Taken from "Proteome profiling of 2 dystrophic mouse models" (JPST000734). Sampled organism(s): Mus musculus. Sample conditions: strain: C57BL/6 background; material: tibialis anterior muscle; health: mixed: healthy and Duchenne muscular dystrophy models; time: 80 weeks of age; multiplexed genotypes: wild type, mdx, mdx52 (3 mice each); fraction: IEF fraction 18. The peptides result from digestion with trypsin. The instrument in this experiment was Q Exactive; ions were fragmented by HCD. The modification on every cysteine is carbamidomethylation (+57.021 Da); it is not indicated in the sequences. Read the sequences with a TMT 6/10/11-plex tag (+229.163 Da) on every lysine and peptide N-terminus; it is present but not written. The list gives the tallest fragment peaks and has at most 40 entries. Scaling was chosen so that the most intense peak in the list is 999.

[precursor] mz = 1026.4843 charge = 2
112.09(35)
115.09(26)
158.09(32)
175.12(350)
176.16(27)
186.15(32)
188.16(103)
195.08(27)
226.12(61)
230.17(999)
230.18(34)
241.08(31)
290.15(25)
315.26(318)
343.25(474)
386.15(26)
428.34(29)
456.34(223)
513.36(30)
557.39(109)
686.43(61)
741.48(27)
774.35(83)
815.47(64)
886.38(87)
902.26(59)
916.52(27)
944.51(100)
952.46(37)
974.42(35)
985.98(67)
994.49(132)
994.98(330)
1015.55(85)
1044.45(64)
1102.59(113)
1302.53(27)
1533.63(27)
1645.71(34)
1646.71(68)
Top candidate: ILTEEEASPQCQM[Oxidation]DR (prob. 99%)
Formula: C80[13C]4H139N22[15N]O32S2
Monoisotopic mass: 2050.9502 Da
Explained intensity: 78%
Backbone bonds with an ion: 10 of 14
Protein match: NCK-interacting protein with SH3 domain (Nckipsd, Q9ESJ4)
Protein positions: 682-696
Taxon: Mus musculus
Peak identities: R-NH3 immonium 112.09, y1-NH3+ 158.09, y1+ 175.12, int PQ 226.12, whole tag 230.17, y2+ 290.15, a1+ 315.26, b1+ 343.25, int PQC 386.15, a2+ 428.34, b2+ 456.34, b3+ 557.39, b4+ 686.43, b5+ 815.47, y7-CH4SO+ 886.38, a6+ 916.52, b6+ 944.51, precursor-CH4SO++ 994.49, b7+ 1015.55, y9-CH4SO+ 1044.45, b8+ 1102.59, y11-CH4SO+ 1302.53, y14-CH4SO+ 1645.71, y14-CH4SO+ isotope 1646.71